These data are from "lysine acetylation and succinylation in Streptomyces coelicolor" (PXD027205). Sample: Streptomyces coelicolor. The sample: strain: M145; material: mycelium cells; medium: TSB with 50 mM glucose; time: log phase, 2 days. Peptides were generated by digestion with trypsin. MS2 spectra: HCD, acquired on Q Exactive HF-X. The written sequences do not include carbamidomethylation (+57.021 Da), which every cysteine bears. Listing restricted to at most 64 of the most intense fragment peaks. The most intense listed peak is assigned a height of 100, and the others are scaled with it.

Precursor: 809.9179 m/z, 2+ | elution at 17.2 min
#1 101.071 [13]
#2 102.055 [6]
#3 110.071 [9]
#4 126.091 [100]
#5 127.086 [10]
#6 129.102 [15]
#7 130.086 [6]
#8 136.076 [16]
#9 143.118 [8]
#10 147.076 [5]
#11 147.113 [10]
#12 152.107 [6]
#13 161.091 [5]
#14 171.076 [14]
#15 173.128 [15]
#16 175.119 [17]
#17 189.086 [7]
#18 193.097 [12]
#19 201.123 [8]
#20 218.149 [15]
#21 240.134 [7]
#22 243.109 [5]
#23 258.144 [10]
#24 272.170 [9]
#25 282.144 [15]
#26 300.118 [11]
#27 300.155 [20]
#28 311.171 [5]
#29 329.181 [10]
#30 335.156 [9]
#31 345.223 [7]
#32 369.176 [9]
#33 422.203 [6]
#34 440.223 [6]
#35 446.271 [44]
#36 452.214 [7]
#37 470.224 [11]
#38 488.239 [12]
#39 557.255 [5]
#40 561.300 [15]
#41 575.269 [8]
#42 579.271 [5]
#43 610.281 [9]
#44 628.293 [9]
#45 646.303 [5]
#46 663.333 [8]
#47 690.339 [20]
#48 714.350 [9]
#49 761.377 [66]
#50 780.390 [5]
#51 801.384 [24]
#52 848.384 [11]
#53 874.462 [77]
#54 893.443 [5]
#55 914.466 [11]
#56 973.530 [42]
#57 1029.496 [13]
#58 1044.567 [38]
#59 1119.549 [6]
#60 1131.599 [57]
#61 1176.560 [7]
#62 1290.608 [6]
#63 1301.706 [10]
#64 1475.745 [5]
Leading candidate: STEK(+42.01)SAVIAEDGTLR
P(correct): 99%
Next best: n/a
PTMs: acetylation on K4 | Intensity explained: 68% | Bond coverage: 11 of 14 | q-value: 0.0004 | Source protein: Isocitrate dehydrogenase [NADP] (idh, Q9KZF3) | Position in protein: 183-197 | Order taken from the database: S1-T2, G12-L14
Annotated peaks: 126.091 -> K(ac)-NH3 immonium; 874.462 -> y8; 761.377 -> y7; 1131.599 -> y11; 446.271 -> y4; 973.530 -> y9; 1044.567 -> y10; 300.155 -> internal EK(+42.01); 690.339 -> y6; 175.119 -> y1; 561.300 -> y5; 282.144 -> internal EK(+42.01)-H2O; 171.076 -> b2-H2O; 488.239 -> b4; 300.118 -> b3-H2O; 470.224 -> b4-H2O; 258.144 -> internal K(+42.01)S; 329.181 -> internal K(+42.01)SA; 1301.706 -> y12; 714.350 -> b14-NH3^2+; 628.293 -> b6-H2O; 143.118 -> K(ac) immonium; 575.269 -> b5; 240.134 -> internal K(+42.01)S-H2O; 189.086 -> b2; 102.055 -> E immonium; 557.255 -> b5-H2O; 646.303 -> b6; 161.091 -> a2; 311.171 -> internal K(+42.01)SA-H2O